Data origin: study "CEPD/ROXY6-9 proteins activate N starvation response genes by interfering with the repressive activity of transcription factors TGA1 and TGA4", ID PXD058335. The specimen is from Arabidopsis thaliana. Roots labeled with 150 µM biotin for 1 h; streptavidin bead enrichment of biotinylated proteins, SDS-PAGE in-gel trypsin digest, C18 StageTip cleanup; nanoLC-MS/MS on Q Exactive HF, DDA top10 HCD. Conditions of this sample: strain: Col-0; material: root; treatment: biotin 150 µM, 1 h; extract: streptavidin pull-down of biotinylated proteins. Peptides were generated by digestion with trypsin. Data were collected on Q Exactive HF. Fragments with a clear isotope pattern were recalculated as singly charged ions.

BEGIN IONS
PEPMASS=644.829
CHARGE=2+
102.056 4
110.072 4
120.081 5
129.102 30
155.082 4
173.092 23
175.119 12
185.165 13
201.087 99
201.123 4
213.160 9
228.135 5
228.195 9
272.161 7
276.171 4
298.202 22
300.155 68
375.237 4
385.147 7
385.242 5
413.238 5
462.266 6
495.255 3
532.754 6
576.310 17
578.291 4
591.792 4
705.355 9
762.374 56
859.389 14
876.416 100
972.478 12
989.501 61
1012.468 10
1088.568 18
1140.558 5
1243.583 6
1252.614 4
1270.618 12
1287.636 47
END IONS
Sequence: AEVLNGENSSLR (confidence 99%)
Mods: none
Chemical formula: C52H89N17O21
Share of listed intensity explained: 75%
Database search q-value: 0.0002
Stretches of unproven order: A1-E2, S10-L11
Peak assignments:
102.06 immonium E
173.09 a2
175.12 y1
185.17 int VL-CO
201.09 b2
201.12 int SL
213.16 int VL
228.14 int LN
272.16 a3
300.16 b3
375.24 y3
385.24 a4
413.24 b4
462.27 y4
495.26 y9++
576.31 y5
705.36 y6
762.37 y7
859.39 y8-NH3
876.42 y8
972.48 y9-NH3
989.50 y9
1088.57 y10